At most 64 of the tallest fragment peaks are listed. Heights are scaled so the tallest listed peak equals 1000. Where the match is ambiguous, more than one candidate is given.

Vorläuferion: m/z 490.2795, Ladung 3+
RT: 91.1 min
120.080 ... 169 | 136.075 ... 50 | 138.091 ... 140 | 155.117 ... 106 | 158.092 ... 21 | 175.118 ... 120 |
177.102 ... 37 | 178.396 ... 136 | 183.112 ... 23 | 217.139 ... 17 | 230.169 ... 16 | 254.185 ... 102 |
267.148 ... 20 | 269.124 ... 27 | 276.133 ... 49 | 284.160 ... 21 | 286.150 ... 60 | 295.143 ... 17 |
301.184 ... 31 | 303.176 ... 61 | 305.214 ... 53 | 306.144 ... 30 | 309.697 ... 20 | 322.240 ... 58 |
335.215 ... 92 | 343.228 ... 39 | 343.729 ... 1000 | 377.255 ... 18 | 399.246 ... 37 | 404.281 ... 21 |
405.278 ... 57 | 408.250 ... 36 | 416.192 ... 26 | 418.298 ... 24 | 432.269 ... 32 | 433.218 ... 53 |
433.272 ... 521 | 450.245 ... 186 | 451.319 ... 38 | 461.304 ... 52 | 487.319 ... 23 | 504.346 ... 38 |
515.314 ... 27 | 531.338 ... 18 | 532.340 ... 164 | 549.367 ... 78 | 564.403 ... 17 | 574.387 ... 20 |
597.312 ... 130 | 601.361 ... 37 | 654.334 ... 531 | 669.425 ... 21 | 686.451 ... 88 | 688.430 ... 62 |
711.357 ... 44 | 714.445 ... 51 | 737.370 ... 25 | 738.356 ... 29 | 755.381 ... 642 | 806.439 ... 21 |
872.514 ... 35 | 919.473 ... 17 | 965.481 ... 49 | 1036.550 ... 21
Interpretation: [+304.2071]-QVS[-18.0106]ITGFFQR (0.90)
Modifications: a TMTpro tag on the N-terminus and dehydration on S3; Monoisotopic mass: 1467.8159 Da; Mass error: +0.5 ppm; Bond coverage: 9 of 9; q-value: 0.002; Neutral mass: 1467.817 Da; Residues whose order the peaks leave open: none
Annotation: y6 = 755.381, y5 = 654.334, b1 = 433.272, y3 = 450.245, imm F = 120.080, b2 = 532.340, y4 = 597.312, y1 = 175.118, internal S[-18.0106]I-CO = 155.117, a4 = 686.451, y2 = 303.176, y2-NH3 = 286.150, a1 = 405.278, y3-NH3 = 433.218, cleaved tag = 305.214, b4 = 714.445, internal FQ = 276.133, a2 = 504.346, b3 = 601.361, b6 = 872.514, internal TGF = 306.144, y6-NH3 = 738.356, b2-NH3 = 515.314, y6-H2O = 737.370, internal S[-18.0106]I = 183.112, y1-NH3 = 158.092, internal S[-18.0106]IT = 284.160, y9 = 1036.550, internal FF-CO = 267.148, internal FF = 295.143, y8-H2O = 919.473

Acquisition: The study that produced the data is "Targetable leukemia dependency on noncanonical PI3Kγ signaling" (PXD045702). Sample: Homo sapiens. The sample: extract: phosphopeptide enrichment (Fe-NTA). Digested with trypsin. The measurements used Orbitrap Fusion Lumos as the mass spectrometer and HCD for fragmentation.